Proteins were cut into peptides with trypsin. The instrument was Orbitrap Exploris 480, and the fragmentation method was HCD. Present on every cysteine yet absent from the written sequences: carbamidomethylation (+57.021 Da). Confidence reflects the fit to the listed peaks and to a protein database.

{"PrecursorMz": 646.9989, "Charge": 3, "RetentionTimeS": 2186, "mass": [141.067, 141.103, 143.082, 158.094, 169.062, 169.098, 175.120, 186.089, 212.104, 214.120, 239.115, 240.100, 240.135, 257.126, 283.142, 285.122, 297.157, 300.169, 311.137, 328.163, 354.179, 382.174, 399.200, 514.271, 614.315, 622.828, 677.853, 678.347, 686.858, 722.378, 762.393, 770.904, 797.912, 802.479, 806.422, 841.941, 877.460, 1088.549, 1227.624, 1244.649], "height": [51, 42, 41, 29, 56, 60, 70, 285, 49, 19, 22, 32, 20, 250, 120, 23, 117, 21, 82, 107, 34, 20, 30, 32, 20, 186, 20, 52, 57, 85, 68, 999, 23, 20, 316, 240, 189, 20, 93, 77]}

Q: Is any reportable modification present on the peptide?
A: Modifications to report: none.

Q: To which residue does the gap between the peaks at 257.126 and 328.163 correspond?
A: Gap 71.037: alanine (A), residue mass 71.037.

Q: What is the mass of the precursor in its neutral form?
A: 1937.975 Da [(m/z − 1.00728) × 3].

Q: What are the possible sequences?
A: ANAAAPAQPSEELINMRR (prob. 0.99)

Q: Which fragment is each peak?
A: int(AP-CO) (141.10), int(AA) (143.08), a2 (158.09), b2-NH3 (169.06), int(AP) (169.10), y1 (175.12), b2 (186.09), int(AAA) (214.12), b3-H2O (239.12), b3-NH3 (240.10), int(AAP) (240.14), b3 (257.13), int(PAQ) (297.16), a4 (300.17), b4-NH3 (311.14), b4 (328.16), b5-NH3 (382.17), b5 (399.20), y10-NH3 2+ (614.32), y10 2+ (622.83), y11-H2O 2+ (677.85), y11-NH3 2+ (678.35), y11 2+ (686.86), y12 2+ (722.38), y13-NH3 2+ (762.39), y13 2+ (770.90), y14-NH3 2+ (797.91), y6 (802.48), y14 2+ (806.42), y15 2+ (841.94), y16 2+ (877.46), y10-NH3 (1227.62), y10 (1244.65)

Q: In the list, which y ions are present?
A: y1, y6, y10, y11, y12, y13, y14, y15 and y16.